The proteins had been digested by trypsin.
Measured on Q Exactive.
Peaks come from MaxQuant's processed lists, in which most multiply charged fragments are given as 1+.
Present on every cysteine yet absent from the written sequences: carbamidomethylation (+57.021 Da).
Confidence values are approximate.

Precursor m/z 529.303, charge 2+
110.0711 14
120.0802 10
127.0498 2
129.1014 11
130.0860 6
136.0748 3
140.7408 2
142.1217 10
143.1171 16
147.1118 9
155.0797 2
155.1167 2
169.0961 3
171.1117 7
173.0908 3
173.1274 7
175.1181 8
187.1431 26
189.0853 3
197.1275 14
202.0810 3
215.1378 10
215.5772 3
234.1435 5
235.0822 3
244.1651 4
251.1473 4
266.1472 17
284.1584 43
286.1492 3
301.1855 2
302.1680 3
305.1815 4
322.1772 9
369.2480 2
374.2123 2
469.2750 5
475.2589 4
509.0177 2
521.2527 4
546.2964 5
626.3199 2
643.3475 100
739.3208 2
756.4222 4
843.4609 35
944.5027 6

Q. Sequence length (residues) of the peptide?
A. Residue count: 10.

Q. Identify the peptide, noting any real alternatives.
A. ITSLPATAQR (confident, 99%)

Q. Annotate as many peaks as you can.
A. y1+ at 175.1181; y3+ at 374.2123; y4+ at 475.2589; y5+ at 546.2964; y6+ at 643.3475; y6++ at 322.1772; y7+ at 756.4222; y8+ at 843.4609; y9+ at 944.5027; b2+ at 215.1378; b3+ at 302.1680; y2-NH3+ at 286.1492; y6-NH3+ at 626.3199; b2-H2O+ at 197.1275; b3-H2O+ at 284.1584; a2+ at 187.1431; int(AT-H2O) at 155.0797; int(PA) at 169.0961; int(AT) at 173.0908; int(TS) at 189.0853